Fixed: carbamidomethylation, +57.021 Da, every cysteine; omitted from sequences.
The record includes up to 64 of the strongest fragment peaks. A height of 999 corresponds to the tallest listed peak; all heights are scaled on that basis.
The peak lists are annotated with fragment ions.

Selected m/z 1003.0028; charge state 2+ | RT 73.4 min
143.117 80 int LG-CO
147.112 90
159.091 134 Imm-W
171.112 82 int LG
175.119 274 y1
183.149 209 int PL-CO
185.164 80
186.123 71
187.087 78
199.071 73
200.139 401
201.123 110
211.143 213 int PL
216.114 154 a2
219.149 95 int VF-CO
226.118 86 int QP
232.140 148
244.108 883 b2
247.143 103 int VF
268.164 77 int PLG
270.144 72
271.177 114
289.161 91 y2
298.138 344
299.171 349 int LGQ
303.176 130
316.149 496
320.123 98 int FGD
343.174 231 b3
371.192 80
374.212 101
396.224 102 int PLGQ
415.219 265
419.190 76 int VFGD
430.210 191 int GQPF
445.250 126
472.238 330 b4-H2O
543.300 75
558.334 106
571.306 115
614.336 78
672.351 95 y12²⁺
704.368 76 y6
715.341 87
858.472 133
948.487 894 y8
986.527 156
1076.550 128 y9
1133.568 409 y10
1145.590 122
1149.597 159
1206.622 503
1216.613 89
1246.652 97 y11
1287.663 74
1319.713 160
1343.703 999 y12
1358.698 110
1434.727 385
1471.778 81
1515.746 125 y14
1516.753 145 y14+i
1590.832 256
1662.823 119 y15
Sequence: GWVFGDPLGQPFSNTINR
Est. probability: 0.99
Modifications: none
Chemical formula: C92H133N25O26
Error: +2.8 ppm
Explained intensity: 56%
Bond coverage: 11 of 17
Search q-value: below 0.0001
Protein match: GST C-terminal domain-containing protein (PHATR_4227, B5Y516)
Protein positions: 72-89
Protein's organism: Phaeodactylum tricornutum
Stretches of unproven order: G1-W2, G5-D6, P11-F12, S13-I16

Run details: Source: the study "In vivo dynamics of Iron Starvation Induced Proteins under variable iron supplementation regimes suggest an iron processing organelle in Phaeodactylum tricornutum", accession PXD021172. The sample is from Phaeodactylum tricornutum. Recorded for this sample: material: cells. The proteins were cleaved with trypsin. These spectra were measured on Q Exactive Plus.